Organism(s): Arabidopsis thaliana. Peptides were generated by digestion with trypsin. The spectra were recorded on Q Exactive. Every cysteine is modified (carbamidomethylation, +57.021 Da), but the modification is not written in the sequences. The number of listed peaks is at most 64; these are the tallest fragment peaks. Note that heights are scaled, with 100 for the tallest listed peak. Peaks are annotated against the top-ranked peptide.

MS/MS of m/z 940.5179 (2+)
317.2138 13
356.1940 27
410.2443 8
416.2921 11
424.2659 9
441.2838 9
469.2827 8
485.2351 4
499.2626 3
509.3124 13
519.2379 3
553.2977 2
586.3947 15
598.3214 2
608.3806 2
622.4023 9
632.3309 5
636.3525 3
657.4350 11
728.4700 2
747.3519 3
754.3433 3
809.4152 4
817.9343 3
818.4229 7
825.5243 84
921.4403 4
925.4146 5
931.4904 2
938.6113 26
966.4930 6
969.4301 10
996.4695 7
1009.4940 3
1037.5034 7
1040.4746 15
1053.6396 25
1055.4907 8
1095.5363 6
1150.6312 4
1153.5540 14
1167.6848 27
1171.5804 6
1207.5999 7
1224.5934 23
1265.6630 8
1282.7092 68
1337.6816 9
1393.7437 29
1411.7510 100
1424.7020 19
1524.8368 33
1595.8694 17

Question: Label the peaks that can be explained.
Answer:
y3+ 317.2138
b4+ 356.1940
internal PAAGL 410.2443
y4+ 416.2921
a5+ 441.2838
b5+ 469.2827
internal PAAGLV 509.3124
y6+ 586.3947
b6+ 598.3214
y7+ 657.4350
y8+ 728.4700
y9+ 825.5243
y10+ 938.6113
b10-H2O+ 1037.5034
y11+ 1053.6396
b10+ 1055.4907
y12+ 1167.6848
y13-NH3+ 1265.6630
y13+ 1282.7092
y14-H2O+ 1393.7437
y14+ 1411.7510
y15+ 1524.8368
y16+ 1595.8694

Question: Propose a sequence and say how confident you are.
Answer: VGQAIEN(+0.98)NDLPAAGLVLGK
Estimated confidence: 0.90
Close rivals: VGQAIENN(+0.98)DLPAAGLVLGK - 0.05